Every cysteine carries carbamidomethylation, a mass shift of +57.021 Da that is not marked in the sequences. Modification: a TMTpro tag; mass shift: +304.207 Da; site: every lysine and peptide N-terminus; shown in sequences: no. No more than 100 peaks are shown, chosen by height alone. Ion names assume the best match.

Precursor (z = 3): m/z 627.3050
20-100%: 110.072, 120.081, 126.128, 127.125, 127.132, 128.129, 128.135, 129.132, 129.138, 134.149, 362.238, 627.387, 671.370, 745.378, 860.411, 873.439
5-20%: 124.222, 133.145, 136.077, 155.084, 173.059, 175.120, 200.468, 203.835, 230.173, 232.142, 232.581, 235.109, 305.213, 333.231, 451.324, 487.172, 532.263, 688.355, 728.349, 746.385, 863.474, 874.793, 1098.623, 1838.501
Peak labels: 175.120 (y(1)) | 232.142 (y(2)) | 532.263 (y(4)) | 688.355 (y(6)) | 745.378 (y(7)) | 860.411 (y(8)) | 362.238 (b(1)) | 671.370 (b(4)) | 873.439 (b(6)) | 728.349 (y(7)-NH3) | 173.059 (int(DG)) | 110.072 (imm H) | 120.081 (imm F) | 136.077 (imm Y) | 126.128 (tag reporter) | 127.125 (tag reporter) | 127.132 (tag reporter) | 128.129 (tag reporter) | 128.135 (tag reporter) | 129.132 (tag reporter) | 129.138 (tag reporter) | 133.145 (tag reporter) | 134.149 (tag reporter) | 746.385 (y(7)+i)
Rank 1: GPPDSDFDGGVYHGR, probability 99%
Mods: only the fixed ones | Theoretical neutral mass: 1878.8821 Da | Share of listed intensity explained: 89% | Bonds covered: 9 of 14 | Neutral mass: 1878.893 Da

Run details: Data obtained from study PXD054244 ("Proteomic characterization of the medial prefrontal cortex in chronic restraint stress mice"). Biological source: Mus musculus. Recorded for this sample: material: medial prefrontal cortex. Proteins were proteolysed with trypsin. Instrument: Orbitrap Fusion Lumos.